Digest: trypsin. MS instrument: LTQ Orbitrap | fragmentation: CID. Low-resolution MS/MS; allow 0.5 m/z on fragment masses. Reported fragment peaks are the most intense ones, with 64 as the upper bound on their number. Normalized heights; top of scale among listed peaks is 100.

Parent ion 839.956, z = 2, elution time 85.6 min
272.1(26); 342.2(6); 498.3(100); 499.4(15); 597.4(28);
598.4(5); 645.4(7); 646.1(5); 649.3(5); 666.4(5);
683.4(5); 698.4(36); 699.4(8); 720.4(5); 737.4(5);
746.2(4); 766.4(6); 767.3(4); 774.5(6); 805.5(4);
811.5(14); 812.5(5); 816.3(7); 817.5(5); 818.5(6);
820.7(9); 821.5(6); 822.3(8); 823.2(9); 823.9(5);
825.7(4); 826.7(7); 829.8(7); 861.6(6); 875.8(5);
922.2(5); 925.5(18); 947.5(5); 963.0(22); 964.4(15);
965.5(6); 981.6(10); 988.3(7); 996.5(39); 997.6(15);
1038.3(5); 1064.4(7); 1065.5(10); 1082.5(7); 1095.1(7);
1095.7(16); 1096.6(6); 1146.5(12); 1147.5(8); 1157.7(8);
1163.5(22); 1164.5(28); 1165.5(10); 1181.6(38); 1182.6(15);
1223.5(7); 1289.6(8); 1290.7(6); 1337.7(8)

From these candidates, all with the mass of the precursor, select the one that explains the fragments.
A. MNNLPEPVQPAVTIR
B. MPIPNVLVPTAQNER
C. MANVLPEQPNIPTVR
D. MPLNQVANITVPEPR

D, which is MPLNQVANITVPEPR. Matched fragment ions of the b and y series: 3 for A, 3 for B, 2 for C and 16 for D.

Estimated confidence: 99%
Annotated peaks: y2 at 272.1; b3 at 342.2; y4 at 498.3; y4 13C at 499.4; y5 at 597.4; y5 13C at 598.4; b6-NH3 at 666.4; b6 at 683.4; y6 at 698.4; y6 13C at 699.4; b7-NH3 at 737.4; y14²⁺ at 774.5; y7 at 811.5; y7 13C at 812.5; y8 at 925.5; b9-NH3 at 964.4; b9-NH3 13C at 965.5; b9 at 981.6; y9 at 996.5; y9 13C at 997.6; b10-NH3 at 1065.5; b10 at 1082.5; y10 at 1095.7; y10 13C at 1096.6; b11-NH3 at 1164.5; b11-NH3 13C at 1165.5; b11 at 1181.6; b11 13C at 1182.6; y12 at 1337.7